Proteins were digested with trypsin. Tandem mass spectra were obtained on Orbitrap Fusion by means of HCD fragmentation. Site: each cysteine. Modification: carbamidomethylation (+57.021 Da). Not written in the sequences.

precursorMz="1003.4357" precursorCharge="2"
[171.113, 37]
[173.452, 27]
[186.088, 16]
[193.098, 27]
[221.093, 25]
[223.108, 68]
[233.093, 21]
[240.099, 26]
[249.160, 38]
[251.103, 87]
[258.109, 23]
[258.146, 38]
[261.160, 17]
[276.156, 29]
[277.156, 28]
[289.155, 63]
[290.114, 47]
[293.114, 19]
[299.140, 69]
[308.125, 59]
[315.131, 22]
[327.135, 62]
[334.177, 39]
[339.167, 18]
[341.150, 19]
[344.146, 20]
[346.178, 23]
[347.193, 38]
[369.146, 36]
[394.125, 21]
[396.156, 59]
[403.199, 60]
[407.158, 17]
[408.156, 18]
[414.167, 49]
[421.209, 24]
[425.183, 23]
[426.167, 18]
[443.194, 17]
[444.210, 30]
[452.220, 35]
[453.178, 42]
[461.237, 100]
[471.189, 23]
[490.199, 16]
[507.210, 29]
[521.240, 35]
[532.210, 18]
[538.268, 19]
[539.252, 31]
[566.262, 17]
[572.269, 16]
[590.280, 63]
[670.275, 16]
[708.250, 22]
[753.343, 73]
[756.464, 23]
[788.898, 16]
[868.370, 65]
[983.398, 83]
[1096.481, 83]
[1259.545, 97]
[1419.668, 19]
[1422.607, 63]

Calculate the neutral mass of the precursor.
M = (m/z − 1.00728) × 2 = 2004.857 Da.

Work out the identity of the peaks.
276.156 -> y2 +EK, 347.193 -> y3 +A, 461.237 -> y4 +N, 590.280 -> y5 +E, 753.343 -> y6 +Y, 868.370 -> y7 +D, 983.398 -> y8 +D, 1096.481 -> y9 +L, 1259.545 -> y10 +Y, 1422.607 -> y11 +Y, 171.113 -> b2 +IG, 334.177 -> b3 +Y, 421.209 -> b4 +S, 258.146 -> y2-H2O, 444.210 -> y4-NH3, 572.269 -> y5-H2O, 403.199 -> b4-H2O, 566.262 -> b5-H2O, 186.088 -> internal-NA, 193.098 -> internal-GY-CO, 221.093 -> internal-GY, 223.108 -> internal-YS-CO, 233.093 -> internal-YS-H2O, 249.160 -> internal-YL-CO, 251.103 -> internal-YS, 277.156 -> internal-YL, 290.114 -> internal-GYS-H2O, 293.114 -> internal-YE, 299.140 -> internal-YY-CO, 308.125 -> internal-GYS, 315.131 -> internal-ENA, 327.135 -> internal-YY, 344.146 -> internal-LDD, 394.125 -> internal-DDY, 396.156 -> internal-YSY-H2O, 407.158 -> internal-YEN, 414.167 -> internal-YSY, 471.189 -> internal-GYSY, 490.199 -> internal-YYY, 507.210 -> internal-YLDD

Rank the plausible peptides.
IGYSYYYLDDYENAEK (0.99)

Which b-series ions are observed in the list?
b2, b3 and b4.

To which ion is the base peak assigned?
The signal at m/z 461.237 corresponds to y4, namely the last 4 residues (NAEK), charge 1+.

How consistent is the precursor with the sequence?
Theoretical m/z 1003.4387; mass error -3.0 ppm.